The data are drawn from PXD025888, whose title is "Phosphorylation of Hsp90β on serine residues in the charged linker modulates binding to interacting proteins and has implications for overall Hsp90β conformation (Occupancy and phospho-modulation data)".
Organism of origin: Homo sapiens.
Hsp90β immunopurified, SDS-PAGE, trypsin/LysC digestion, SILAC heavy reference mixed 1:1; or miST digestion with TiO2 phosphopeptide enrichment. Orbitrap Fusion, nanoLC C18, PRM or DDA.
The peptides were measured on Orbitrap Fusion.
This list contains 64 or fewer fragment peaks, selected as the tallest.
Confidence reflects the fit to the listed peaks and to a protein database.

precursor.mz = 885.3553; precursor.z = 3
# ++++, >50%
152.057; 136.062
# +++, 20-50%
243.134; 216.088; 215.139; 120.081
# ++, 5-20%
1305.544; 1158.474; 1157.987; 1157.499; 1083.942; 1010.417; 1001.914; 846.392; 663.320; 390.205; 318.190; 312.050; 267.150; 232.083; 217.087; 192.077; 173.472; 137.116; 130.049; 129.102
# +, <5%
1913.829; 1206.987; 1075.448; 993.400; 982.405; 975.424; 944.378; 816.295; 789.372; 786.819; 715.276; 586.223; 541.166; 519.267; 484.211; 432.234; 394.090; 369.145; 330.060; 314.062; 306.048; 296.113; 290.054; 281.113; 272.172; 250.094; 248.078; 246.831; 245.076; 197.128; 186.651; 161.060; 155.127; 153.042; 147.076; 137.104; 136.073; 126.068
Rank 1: LEFFGFEDHETGGDEGGS(ph)GSSNYK(+8) 95%
Calculated mass: 2653.0373 Da; Precursor mass error: +2.5 ppm; Matched intensity: 30%; From protein: Wings apart-like protein homolog (WAPL, Q7Z5K2); Protein positions: 426-449; Species: Homo sapiens; Neutral mass: 2653.044 Da
Ions assigned:
120.081  immonium F
137.116  y1-H2O+
155.127  y1+
215.139  a2+
243.134  b2+
318.190  y2+
390.205  b3+
432.234  y3+
519.267  y4+
663.320  y6+
846.392  y9-H3PO4+
975.424  y10-H3PO4+
1010.417  y20-H3PO4++
1083.942  y21-H3PO4++
1305.544  y14-H3PO4+